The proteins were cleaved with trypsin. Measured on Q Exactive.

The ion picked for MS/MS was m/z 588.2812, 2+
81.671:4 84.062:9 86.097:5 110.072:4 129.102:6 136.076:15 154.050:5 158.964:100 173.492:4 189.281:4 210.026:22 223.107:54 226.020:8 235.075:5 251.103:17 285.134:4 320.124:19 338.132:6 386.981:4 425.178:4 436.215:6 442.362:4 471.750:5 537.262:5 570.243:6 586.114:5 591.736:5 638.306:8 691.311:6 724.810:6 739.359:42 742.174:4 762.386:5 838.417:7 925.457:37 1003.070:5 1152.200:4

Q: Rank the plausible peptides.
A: SYSVTTTSSSR
Confidence: 99%

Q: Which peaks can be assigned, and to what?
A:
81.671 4 none
84.062 9 none
86.097 5 none
110.072 4 none
129.102 6 none
136.076 15 immonium Y
154.050 5 none
158.964 100 none
173.492 4 none
189.281 4 none
210.026 22 none
223.107 54 a2
226.020 8 none
235.075 5 none
251.103 17 b2
285.134 4 none
320.124 19 b3-H2O
338.132 6 b3
386.981 4 none
425.178 4 none
436.215 6 y4
442.362 4 none
471.750 5 none
537.262 5 y5
570.243 6 none
586.114 5 none
591.736 5 none
638.306 8 y6
691.311 6 none
724.810 6 none
739.359 42 y7
742.174 4 none
762.386 5 none
838.417 7 y8
925.457 37 y9
1003.070 5 none
1152.200 4 none

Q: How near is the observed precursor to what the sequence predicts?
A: The theoretical value, m/z 588.2806, yields a relative error of +1.1 ppm.